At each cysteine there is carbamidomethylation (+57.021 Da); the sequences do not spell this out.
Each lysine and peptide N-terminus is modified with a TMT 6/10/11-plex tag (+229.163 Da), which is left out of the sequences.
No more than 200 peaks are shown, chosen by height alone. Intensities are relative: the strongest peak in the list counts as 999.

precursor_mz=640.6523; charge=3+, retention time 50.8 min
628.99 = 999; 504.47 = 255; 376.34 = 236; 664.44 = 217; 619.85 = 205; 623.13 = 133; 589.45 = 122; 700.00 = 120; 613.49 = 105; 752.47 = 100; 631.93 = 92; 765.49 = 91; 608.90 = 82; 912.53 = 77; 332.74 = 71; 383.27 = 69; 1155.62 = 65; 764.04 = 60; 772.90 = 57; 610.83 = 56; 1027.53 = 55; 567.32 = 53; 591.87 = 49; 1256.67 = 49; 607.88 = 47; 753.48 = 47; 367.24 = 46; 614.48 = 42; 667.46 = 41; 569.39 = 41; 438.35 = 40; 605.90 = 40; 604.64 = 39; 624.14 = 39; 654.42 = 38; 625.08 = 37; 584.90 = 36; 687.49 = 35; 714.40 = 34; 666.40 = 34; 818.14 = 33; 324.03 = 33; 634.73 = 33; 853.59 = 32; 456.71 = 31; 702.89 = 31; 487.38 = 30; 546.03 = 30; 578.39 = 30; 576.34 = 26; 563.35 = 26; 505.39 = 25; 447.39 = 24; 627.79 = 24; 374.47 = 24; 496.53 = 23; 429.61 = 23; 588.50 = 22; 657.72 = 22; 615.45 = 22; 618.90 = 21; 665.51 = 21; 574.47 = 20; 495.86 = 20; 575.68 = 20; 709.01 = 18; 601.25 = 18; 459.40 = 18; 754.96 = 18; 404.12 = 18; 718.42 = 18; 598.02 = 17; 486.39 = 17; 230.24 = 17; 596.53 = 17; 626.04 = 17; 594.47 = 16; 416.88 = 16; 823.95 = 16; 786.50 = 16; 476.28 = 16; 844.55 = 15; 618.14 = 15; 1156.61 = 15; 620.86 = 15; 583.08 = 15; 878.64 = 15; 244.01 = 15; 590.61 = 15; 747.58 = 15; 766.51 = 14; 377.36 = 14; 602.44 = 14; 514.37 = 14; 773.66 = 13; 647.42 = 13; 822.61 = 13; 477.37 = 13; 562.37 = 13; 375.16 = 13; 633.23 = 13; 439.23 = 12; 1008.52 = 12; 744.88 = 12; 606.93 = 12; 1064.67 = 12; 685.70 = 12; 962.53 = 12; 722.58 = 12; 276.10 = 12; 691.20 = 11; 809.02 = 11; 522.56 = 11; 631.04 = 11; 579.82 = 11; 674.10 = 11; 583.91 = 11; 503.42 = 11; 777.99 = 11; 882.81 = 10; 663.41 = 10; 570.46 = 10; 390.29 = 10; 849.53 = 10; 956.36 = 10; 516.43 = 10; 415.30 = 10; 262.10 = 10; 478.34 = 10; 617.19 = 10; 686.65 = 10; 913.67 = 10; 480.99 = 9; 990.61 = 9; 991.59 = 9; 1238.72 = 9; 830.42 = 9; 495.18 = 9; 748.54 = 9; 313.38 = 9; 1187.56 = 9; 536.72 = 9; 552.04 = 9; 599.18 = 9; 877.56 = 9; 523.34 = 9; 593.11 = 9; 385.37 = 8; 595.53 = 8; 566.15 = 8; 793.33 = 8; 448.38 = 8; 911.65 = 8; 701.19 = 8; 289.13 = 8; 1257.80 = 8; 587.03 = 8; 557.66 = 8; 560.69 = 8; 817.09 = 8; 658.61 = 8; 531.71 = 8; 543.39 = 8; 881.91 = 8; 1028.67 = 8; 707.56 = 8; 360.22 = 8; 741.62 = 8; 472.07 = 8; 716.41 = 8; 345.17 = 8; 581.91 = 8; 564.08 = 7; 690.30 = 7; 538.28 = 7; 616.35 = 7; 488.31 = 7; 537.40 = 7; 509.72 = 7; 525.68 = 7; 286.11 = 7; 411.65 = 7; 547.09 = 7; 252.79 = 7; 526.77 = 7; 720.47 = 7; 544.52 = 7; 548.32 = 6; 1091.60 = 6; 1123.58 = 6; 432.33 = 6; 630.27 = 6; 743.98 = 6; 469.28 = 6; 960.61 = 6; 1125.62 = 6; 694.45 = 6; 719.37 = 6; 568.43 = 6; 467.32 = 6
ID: M(ox)VIYCDQTCQK
Chance of being right: 0.99
PTMs: oxidation on M1; Theoretical neutral mass: 1918.9357 Da; Mass error: -0.3 ppm; Share of listed intensity explained: 51%; Bonds covered: 8 of 10; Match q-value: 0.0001; Taxon: Homo sapiens; Order not shown by the fragments: M1-I3
Interpreted peaks: 332.74 is y3^2; 376.34 is y1; 377.36 is y1 isotope; 383.27 is y4^2; 447.39 is y5^2; 487.38 is y2-17; 488.31 is y2-17 isotope; 504.47 is y2; 505.39 is y2 isotope; 569.39 is b7-18^2; 578.39 is b7^2; 584.90 is y7^2; 589.45 is b3; 590.61 is b3 isotope; 619.85 is b8-18^2; 628.99 is b8^2; 664.44 is y3; 665.51 is y3 isotope; 666.40 is y8^2; 700.00 is b9-18^2; 752.47 is b4; 753.48 is b4 isotope; 765.49 is y4; 766.51 is y4 isotope; 912.53 is b5; 913.67 is b5 isotope; 1027.53 is b6; 1028.67 is b6 isotope; 1155.62 is b7; 1156.61 is b7 isotope; 1256.67 is b8; 1257.80 is b8 isotope

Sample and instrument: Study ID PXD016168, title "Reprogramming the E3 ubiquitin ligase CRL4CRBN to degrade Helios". The specimen is from Homo sapiens. Proteins were digested with trypsin. MS2 spectra: CID, acquired on Orbitrap Fusion Lumos. Fragment tolerance: 0.5 m/z.